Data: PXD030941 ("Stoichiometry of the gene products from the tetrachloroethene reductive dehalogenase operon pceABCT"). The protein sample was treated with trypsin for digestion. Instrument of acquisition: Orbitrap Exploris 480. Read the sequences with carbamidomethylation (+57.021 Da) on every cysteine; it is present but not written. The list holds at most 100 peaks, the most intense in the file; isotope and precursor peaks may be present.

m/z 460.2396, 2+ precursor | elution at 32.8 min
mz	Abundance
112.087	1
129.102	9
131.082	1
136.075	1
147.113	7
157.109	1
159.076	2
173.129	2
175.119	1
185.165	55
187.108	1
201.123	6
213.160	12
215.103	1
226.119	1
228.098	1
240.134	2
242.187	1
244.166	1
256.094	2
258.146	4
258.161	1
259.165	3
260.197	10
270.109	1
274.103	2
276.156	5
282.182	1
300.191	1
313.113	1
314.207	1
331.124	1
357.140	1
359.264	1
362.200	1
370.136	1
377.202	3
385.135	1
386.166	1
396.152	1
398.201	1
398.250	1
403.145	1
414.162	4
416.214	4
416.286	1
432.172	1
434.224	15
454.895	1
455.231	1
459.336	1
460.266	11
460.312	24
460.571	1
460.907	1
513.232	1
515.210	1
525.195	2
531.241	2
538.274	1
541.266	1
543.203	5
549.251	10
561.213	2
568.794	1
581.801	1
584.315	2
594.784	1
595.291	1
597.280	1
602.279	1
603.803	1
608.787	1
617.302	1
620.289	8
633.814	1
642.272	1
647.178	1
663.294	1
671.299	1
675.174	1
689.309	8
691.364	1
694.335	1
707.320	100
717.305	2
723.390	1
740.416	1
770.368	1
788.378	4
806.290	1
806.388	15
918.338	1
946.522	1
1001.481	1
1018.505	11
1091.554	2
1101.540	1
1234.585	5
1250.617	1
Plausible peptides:
#1 LVSADGTEK | secure, 99%
Modifications: none
Calculated monoisotopic mass: 918.4658 Da
Mass error: -1.3 ppm
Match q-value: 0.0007
Precursor neutral mass: 918.465 Da
Residues the ladder does not order: none
Fragment ions:
y7	707.320
a2	185.165
y8	806.388
y4	434.224
b2	213.160
y5	549.251
y1-H2O	129.102
y6	620.289
y7-H2O	689.309
y1	147.113
y2	276.156
y4-H2O	416.214
y8-H2O	788.378
y2-H2O	258.146
y3	377.202
y5-H2O	531.241
internal SA	159.076
internal SAD	274.103
internal SAD-H2O	256.094
internal SA-CO	131.082
y6-H2O	602.279
b3	300.191
internal DGTE	403.145
internal SADG	331.124
internal VS	187.108
b3-H2O	282.182